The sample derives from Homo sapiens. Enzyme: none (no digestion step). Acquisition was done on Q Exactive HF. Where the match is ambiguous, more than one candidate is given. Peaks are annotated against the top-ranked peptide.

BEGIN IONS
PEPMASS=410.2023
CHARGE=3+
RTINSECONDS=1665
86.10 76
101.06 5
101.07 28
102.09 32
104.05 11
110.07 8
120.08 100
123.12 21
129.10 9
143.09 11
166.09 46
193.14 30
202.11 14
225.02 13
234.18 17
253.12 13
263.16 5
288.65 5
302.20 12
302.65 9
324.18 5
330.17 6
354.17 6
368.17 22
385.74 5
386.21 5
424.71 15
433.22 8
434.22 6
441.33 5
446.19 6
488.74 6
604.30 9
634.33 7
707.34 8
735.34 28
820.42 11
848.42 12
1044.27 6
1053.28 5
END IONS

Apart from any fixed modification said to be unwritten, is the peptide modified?
None.

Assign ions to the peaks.
166.09 (y1 +F) | 253.12 (y2 +S) | 604.30 (b4) | 302.65 (b4²⁺) | 735.34 (b5 +M) | 368.17 (b5²⁺) | 848.42 (b6 +I) | 424.71 (b6²⁺) | 488.74 (b7²⁺ +Q) | 707.34 (a5) | 820.42 (a6) | 86.10 (immonium L/I) | 101.07 (immonium Q) | 104.05 (immonium M) | 110.07 (immonium H) | 120.08 (immonium F)

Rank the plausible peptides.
{"HRFYMIQSF": "99%"}

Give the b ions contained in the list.
b4, b5, b6 and b7.

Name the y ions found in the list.
y1 and y2.

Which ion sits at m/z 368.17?
Ion: b5²⁺. m/z: 368.17. Corresponds to the first 5 residues (HRFYM), charge 2+.